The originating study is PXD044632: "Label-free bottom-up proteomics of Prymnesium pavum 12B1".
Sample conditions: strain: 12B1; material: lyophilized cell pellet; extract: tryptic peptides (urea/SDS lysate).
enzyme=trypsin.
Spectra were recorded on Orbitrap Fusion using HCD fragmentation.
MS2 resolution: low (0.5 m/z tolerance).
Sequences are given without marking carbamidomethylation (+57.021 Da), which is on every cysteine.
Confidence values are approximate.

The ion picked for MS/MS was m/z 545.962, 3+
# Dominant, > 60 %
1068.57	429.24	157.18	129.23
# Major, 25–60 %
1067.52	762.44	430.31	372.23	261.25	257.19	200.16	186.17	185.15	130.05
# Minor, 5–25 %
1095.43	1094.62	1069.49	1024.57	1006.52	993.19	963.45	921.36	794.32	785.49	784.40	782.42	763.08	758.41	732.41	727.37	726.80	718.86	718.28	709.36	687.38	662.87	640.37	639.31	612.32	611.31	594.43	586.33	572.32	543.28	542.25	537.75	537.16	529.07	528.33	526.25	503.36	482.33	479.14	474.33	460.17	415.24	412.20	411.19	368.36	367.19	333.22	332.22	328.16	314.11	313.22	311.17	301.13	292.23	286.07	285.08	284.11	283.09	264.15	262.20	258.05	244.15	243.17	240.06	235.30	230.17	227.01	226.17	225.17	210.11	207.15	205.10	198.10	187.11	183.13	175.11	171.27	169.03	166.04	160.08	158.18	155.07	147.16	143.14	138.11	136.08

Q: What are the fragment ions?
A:
mz,ion
147.16,y1
261.25,y2
332.22,y3
429.24,y4
542.25,y5
727.37,y7
784.40,y8
1067.52,y11
185.15,b2
313.22,b3
1094.62,b12
243.17,y2-H2O
244.15,y2-NH3
411.19,y4-H2O
412.20,y4-NH3
709.36,y7-H2O
157.18,a2
430.31,y4 M+1
543.28,y5 M+1
1095.43,b12 M+1

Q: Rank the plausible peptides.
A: {"IAQGAKPGEGGQLPANK": "99%"}